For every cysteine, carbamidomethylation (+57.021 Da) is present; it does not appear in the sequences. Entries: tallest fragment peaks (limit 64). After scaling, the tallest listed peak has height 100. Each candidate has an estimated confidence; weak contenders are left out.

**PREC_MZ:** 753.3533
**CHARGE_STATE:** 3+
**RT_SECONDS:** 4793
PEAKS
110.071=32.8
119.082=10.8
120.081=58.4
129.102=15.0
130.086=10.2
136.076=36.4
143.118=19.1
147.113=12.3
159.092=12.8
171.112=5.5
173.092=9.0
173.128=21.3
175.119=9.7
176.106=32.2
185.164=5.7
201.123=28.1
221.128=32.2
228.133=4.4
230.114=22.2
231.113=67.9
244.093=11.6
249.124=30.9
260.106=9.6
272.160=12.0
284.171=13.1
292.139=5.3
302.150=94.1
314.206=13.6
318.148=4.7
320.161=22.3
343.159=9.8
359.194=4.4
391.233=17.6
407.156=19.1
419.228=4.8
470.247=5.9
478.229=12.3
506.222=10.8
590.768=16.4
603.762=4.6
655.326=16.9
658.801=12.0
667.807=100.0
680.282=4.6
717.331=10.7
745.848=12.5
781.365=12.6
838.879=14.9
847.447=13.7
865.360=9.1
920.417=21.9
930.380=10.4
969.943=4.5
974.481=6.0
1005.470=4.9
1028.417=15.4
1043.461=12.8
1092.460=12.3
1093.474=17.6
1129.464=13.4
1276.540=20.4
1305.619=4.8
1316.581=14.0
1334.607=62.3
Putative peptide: FTAVYDAGVPGHLCDGQWHK
How sure: almost certain, 99%
Molecular formula: C102H144N28O29S | Theoretical neutral mass: 2257.0375 Da | Mass error: +0.3 ppm | Explained intensity: 75% | Cleavages seen: 15 of 19 | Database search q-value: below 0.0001 | Taxon: Homo sapiens
Assignments: 667.807 = y11++ | 302.150 = b3-H2O+ | 231.113 = b2-H2O+ | 1334.607 = y11+ | 120.081 = imm. F | 136.076 = imm. Y | 110.071 = imm. H | 221.128 = a2+ | 249.124 = b2+ | 320.161 = b3+ | 920.417 = y16++ | 143.118 = int. AV-CO | 407.156 = int. YDAG | 391.233 = a4+ | 655.326 = y5+ | 590.768 = y9++ | 129.102 = y1-H2O+ | 838.879 = y15++ | 1316.581 = y11-H2O+ | 284.171 = y2+ | 159.092 = imm. W | 1043.461 = y8+ | 781.365 = y14++ | 745.848 = y13++ | 147.113 = y1+ | 658.801 = y11-H2O++ | 272.160 = int. TAV | 244.093 = int. DAG | 717.331 = y12++ | 930.380 = y7+ | 130.086 = y1-NH3+ | 343.159 = int. DAGV | 173.092 = int. TA | 470.247 = y3+ | 171.112 = int. AV | 292.139 = int. PGH | 1005.470 = y18++ | 419.228 = b4+ | 680.282 = int. PGHLCD | 969.943 = y17++ | 228.133 = int. AGV

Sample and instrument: The sample was prepared from Homo sapiens. Sample conditions: material: tumor tissue; clinical group: adamantinomatous craniopharyngioma. Protease used: trypsin. Peptides were fragmented with HCD and the spectra were recorded on Q Exactive Plus.